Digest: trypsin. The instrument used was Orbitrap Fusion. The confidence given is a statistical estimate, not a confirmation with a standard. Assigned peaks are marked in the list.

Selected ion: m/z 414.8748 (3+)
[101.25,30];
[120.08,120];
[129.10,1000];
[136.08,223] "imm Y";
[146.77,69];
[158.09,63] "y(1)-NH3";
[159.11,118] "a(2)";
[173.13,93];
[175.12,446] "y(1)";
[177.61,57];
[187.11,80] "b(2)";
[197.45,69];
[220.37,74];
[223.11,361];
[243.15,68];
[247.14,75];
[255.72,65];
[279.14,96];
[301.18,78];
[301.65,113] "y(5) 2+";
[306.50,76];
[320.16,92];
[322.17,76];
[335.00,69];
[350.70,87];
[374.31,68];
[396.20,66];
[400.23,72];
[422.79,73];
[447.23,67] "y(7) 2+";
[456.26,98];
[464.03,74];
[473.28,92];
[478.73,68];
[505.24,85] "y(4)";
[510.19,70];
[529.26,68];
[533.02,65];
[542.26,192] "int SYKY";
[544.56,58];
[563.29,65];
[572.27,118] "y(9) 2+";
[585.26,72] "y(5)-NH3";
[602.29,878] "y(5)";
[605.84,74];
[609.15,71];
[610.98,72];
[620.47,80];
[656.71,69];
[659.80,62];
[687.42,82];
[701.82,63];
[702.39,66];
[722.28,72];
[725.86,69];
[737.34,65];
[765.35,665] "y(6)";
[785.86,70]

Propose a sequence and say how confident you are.
1. VSYKYPNTDR	99%

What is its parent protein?
Elongation factor 3 (CHLRE_04g222700v5, A8ISZ1), residues 693 to 702.